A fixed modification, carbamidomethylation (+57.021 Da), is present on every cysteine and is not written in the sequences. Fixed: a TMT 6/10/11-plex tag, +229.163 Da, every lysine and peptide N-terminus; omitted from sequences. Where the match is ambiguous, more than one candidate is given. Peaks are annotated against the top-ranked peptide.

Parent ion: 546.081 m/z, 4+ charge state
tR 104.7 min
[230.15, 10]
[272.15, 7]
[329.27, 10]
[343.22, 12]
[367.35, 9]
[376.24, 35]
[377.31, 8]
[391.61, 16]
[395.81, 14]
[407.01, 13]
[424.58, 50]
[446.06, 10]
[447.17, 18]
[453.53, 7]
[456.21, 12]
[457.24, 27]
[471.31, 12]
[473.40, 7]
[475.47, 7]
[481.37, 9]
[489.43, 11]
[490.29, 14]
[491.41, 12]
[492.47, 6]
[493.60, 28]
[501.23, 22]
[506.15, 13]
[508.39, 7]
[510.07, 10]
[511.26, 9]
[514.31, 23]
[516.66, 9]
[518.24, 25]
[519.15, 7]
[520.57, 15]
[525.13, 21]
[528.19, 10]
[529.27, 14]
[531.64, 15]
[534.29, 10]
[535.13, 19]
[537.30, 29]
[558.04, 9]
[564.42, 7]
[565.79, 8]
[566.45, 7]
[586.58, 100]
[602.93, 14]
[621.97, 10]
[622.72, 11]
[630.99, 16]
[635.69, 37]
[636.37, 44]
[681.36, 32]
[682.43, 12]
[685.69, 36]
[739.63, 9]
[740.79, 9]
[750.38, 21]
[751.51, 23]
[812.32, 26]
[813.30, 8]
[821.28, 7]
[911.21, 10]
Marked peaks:
| m/z | ion |
|---|---|
| 376.24 | y1 +K |
| 586.58 | y6++ |
| 636.37 | y7++ +V |
| 685.69 | y8++ +V |
| 471.31 | b2 +QL |
| 681.36 | b4 +PI |
| 812.32 | b5 +M |
| 456.21 | b6++ +V |
| 534.29 | b8++ +VG |
| 564.42 | b11+++ +EHK |
| 473.40 | y2-H2O |
| 424.58 | y7+++ or y3++ |
| 377.31 | y1 M+1 |
| 682.43 | b4 M+1 |
| 813.30 | b5 M+1 |
Hits:
1. QLPIMVVGEHKDK	firm
Modified residues: only the fixed ones | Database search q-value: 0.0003 | Source protein: WD repeat-containing protein 47 (WDR47, O94967) | Neutral mass: 2180.295 Da | Stretches of unproven order: Q1-L2, P3-I4, E9-K11

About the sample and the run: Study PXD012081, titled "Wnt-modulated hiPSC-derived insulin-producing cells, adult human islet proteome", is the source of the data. Species sampled: Homo sapiens. Experimental condition: run type: fraction series; material: hiPSC-derived pancreatic endocrine cells and adult pancreatic islets (mixed in TMT pool); extract: basic pH reversed-phase peptide fraction. Protease used: trypsin. The spectra come from Orbitrap Fusion, and fragmentation was by CID. Fragment masses are of low resolution, good to about 0.5 m/z.